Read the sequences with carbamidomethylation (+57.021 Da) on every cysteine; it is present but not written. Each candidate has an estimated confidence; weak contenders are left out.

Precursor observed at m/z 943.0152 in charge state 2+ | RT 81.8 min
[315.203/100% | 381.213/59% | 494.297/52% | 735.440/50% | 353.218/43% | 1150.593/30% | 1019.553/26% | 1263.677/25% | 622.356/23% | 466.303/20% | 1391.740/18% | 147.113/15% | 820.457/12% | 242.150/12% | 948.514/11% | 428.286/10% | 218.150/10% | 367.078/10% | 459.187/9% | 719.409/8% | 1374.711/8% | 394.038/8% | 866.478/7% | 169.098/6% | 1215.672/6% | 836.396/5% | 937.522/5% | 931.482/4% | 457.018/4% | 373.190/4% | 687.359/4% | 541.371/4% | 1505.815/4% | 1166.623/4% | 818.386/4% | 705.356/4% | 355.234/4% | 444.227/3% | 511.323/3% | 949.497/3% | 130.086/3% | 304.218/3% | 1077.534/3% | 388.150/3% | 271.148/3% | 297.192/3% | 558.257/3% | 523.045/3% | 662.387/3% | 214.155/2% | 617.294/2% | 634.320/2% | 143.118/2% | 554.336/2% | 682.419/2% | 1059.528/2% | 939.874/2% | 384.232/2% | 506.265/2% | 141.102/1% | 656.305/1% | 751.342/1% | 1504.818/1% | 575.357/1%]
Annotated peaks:
y1 147.113
y2 218.150
y3 315.203
y4 428.286
y5 575.357
y6 662.387
y7 719.409
y8 820.457
y9 948.514
y10 1019.553
y11 1150.593
y12 1263.677
y13 1391.740
y14 1504.818
b4 381.213
b5 494.297
b6 622.356
b7 735.440
b8 866.478
b9 937.522
b11 1166.623
y1-NH3 130.086
y3-H2O 297.192
y9-NH3 931.482
y13-NH3 1374.711
a4 353.218
a5 466.303
internal PA-CO 141.102
internal PA 169.098
internal IQ-CO 214.155
internal IQ 242.150
internal LIQ 355.234
internal QLM 373.190
internal QLMA 444.227
Interpretation: (-17.03)-QVGLIQLMAQTGSFIPAK
Conf.: 0.99
Mods: cyclisation to pyroglutamate on the N-terminus
Elemental formula: C86H141N21O24S
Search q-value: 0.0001
Protein match: DNA mismatch repair protein MutS (mutS, P73769)
Location: 668-685
Species: Synechocystis sp.
Neutral mass: 1884.016 Da

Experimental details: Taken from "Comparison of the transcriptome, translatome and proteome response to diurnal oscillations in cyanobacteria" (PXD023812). The biological source of the sample is Synechocystis sp. PCC 6803 substr. GT-I. Experimental condition: strain: PCC 6803 substrain GT-I; material: cells; medium: BG-11; setting: turbidostat photobioreactor, artificial day-night light regime, 7% CO2. For digestion, trypsin was used. MS instrument: Q Exactive HF | fragmentation: HCD.